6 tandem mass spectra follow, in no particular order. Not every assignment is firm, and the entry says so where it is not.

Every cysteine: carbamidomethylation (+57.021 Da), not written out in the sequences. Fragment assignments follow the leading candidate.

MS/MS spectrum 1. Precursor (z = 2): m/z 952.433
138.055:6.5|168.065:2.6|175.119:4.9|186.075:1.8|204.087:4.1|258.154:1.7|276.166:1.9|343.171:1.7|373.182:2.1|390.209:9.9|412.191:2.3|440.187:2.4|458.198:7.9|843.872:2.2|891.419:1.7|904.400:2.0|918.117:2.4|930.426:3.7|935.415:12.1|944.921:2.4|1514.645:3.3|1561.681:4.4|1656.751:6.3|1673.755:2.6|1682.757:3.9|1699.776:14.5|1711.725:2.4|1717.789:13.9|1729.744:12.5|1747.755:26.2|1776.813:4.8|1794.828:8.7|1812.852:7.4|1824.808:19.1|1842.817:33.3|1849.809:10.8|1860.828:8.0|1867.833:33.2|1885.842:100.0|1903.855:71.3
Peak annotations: 175.119 = y1 +R | 276.166 = y2 +T | 390.209 = y3 +N | 1561.681 = y12 | 1717.789 = y13 +R | 343.171 = b3 +ADR | 458.198 = b4 +D | 1514.645 = b12 | 1729.744 = b14 +NT | 258.154 = y2-H2O | 373.182 = y3-NH3 | 1699.776 = y13-H2O | 440.187 = b4-H2O | 1711.725 = b14-H2O | 1903.855 = precursor
What it could be:
1. ADRDQYELLCLDNTR plus a sodium ion in place of a proton (+21.982 Da), site not determined (0.90)

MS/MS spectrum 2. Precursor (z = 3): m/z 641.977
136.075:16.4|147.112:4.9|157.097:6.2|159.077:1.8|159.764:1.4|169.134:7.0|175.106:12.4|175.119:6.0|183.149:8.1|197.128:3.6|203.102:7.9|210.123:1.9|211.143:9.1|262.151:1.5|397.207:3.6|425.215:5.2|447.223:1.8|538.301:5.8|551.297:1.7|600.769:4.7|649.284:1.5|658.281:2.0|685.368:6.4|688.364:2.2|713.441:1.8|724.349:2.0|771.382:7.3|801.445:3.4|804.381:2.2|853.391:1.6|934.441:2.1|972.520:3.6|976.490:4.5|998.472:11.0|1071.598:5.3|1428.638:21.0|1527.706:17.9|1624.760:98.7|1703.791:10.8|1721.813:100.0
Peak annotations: 175.119 = y1 +R | 262.151 = y2 +S | 425.215 = y3 +Y | 538.301 = y4 +L | 685.368 = y5 +F | 976.490 = y8 +GSF | 600.769 = y10^2 +SD(+21.98) | 658.281 = y11^2 +D | 1428.638 = y12 +L | 1527.706 = y13 +V | 1624.760 = y14 +P | 1721.813 = y15 +P | 203.102 = b2 +TT | 397.207 = b4 +PP | 649.284 = y11-H2O^2 | 804.381 = y14-NH3^2 | 1703.791 = y15-H2O | 175.106 = a2 | 169.134 = int(PV-CO) | 197.128 = int(PV) | 136.075 = imm(Y)
What it could be:
1. TTPPVLDSDGSFFLYSR and a sodium ion in place of a proton (+21.982 Da), position not fixed by the fragments (0.90)

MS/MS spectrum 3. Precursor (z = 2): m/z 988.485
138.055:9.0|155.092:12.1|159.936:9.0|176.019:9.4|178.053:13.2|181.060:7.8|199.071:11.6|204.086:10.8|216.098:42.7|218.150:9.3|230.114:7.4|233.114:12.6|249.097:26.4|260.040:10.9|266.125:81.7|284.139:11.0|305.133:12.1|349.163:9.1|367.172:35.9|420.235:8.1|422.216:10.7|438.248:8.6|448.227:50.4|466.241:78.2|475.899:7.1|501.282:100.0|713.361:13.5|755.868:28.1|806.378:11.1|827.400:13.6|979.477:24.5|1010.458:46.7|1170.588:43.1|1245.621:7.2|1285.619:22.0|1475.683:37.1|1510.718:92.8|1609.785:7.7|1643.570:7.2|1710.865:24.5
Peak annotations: 218.150 = y2 +AK | 501.282 = y4 +PW | 713.361 = y6 +PD | 827.400 = y7 +N | 1170.588 = y11 | 1285.619 = y12 +N(+0.98) | 1510.718 = y14 +PQ | 755.868 = y14^2 | 1609.785 = y15 +V | 266.125 = b2 +HQ | 367.172 = b3 +T | 466.241 = b4 +V | 806.378 = b7 +PQN(+0.98) | 1475.683 = b14 | 249.097 = b2-NH3 | 349.163 = b3-H2O | 448.227 = b4-H2O | 438.248 = a4 | 979.477 = precursor-H2O^2 | 216.098 = int(TGG) | 230.114 = int(QT) | 284.139 = int(PW)
What it could be:
1. HQTVPQN(+0.98)TGGKNPDPWAK (0.99)
PTMs: deamidation on N7 | Cleavages seen: 9 of 17 | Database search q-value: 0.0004

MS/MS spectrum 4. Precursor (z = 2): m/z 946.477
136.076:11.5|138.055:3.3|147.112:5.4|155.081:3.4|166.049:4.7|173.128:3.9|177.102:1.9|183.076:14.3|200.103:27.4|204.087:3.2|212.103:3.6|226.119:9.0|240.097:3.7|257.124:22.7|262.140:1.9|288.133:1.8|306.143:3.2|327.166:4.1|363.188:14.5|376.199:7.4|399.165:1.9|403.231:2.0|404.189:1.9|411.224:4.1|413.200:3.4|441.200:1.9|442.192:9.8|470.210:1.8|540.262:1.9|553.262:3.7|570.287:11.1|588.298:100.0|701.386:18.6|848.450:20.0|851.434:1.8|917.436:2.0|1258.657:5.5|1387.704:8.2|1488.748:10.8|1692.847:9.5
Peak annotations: 147.112 = y1 +K | 262.140 = y2 +D | 363.188 = y3 +T | 588.298 = y5 +PQ | 701.386 = y6 +L | 848.450 = y7 +F | 1258.657 = y11 | 1387.704 = y12 +E | 1488.748 = y13 +T | 1692.847 = y15 +GF | 200.103 = b2 +AQ | 257.124 = b3 +G | 404.189 = b4 +F | 570.287 = y5-H2O | 183.076 = b2-NH3 | 240.097 = b3-NH3 | 376.199 = a4 | 226.119 = int(PQ) | 288.133 = int(GFT-H2O) | 306.143 = int(GFT) | 327.166 = int(PQT) | 411.224 = int(D(-18.01)TIV) | 441.200 = int(ED(-18.01)TI) | 442.192 = int(PQTD)
What it could be:
1. AQGFTED(-18.01)TIVFLPQTDK (0.55)
2. AQGFTEDT(-18.01)IVFLPQTDK (0.25)
The fragments leave the site open.

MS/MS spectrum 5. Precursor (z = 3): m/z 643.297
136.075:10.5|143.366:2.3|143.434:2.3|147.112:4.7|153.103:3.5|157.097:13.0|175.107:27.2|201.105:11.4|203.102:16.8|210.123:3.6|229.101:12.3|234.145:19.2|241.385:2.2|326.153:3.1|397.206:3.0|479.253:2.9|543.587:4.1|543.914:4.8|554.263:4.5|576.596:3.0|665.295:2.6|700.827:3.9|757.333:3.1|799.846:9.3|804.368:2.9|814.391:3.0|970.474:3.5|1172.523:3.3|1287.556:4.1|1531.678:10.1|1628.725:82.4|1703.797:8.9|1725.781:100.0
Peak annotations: 147.112 = y1 +K | 234.145 = y2 +S | 1172.523 = y10 | 1287.556 = y11 +D | 700.827 = y12^2 +L | 1628.725 = y14 +PM | 1725.781 = y15 +P | 203.102 = b2 +TT | 397.206 = b4 +PP | 1531.678 = b14 | 757.333 = y13-H2O^2 | 175.107 = a2 | 201.105 = int(PM-CO) | 229.101 = int(PM) | 326.153 = int(PPM) | 554.263 = int(PPMLD) | 136.075 = imm(Y)
What it could be:
1. TTPPMLDSDGSFFLYSK + a sodium ion in place of a proton (+21.982 Da) (site open) (0.90)

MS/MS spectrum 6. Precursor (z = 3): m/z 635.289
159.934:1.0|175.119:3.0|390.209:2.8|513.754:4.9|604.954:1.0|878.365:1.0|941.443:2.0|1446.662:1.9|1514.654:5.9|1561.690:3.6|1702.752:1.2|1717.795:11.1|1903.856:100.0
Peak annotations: no ion series assigned
What it could be: unassigned

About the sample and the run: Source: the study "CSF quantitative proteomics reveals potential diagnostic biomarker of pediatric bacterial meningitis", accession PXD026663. Sample source (organism): Homo sapiens. For digestion, trypsin was used. Mass spectrometer: Q Exactive. The peak lists were processed by MaxQuant, which moves fragments of known charge to their 1+ m/z.